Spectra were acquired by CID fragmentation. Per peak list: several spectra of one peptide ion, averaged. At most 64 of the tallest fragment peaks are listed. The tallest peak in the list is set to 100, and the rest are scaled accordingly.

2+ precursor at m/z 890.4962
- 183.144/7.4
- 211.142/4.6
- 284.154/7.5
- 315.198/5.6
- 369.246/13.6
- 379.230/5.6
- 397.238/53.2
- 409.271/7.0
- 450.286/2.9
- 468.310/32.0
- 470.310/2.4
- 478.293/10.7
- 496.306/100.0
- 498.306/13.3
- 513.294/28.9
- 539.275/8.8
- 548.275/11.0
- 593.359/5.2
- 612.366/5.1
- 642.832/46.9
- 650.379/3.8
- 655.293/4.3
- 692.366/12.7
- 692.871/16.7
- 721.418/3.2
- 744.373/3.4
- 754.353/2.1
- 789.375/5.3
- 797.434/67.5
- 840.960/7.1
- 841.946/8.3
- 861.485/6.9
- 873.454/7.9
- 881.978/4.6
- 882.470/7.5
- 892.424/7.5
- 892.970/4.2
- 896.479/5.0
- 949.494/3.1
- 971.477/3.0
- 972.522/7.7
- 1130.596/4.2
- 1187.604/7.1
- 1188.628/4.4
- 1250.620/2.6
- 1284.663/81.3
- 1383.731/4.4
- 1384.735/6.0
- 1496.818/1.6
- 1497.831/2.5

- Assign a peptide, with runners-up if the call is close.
  #1 VSPIVPGGTVSSSVPTPAK (very high)

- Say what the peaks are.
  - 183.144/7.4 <internal PI-CO>
- 211.142/4.6 <internal PI>
- 284.154/7.5 <b3>
- 315.198/5.6 <y3>
- 369.246/13.6 <a4>
- 379.230/5.6 <b4-H2O>
- 397.238/53.2 <b4>
- 409.271/7.0 <unknown>
- 450.286/2.9 <unknown>
- 468.310/32.0 <a5>
- 470.310/2.4 <unknown>
- 478.293/10.7 <b5-H2O>
- 496.306/100.0 <b5>
- 498.306/13.3 <unknown>
- 513.294/28.9 <y5>
- 539.275/8.8 <unknown>
- 548.275/11.0 <unknown>
- 593.359/5.2 <b6>
- 612.366/5.1 <y6>
- 642.832/46.9 <y14++>
- 650.379/3.8 <b7>
- 655.293/4.3 <unknown>
- 692.366/12.7 <y15++>
- 692.871/16.7 <y15++ iso1>
- 721.418/3.2 <unknown>
- 744.373/3.4 <unknown>
- 754.353/2.1 <unknown>
- 789.375/5.3 <unknown>
- 797.434/67.5 <y17++>
- 840.960/7.1 <y18++>
- 841.946/8.3 <unknown>
- 861.485/6.9 <unknown>
- 873.454/7.9 <y9>
- 881.978/4.6 <precursor-NH3++>
- 882.470/7.5 <precursor-NH3++ iso1>
- 892.424/7.5 <unknown>
- 892.970/4.2 <unknown>
- 896.479/5.0 <unknown>
- 949.494/3.1 <unknown>
- 971.477/3.0 <unknown>
- 972.522/7.7 <y10>
- 1130.596/4.2 <y12>
- 1187.604/7.1 <y13>
- 1188.628/4.4 <unknown>
- 1250.620/2.6 <unknown>
- 1284.663/81.3 <y14>
- 1383.731/4.4 <y15>
- 1384.735/6.0 <y15 iso1>
- 1496.818/1.6 <y16>
- 1497.831/2.5 <y16 iso1>

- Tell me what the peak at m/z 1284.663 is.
  The ion y14 gives the peak at m/z 1284.663; it corresponds to the last 14 residues (PGGTVSSSVPTPAK), charge 1+.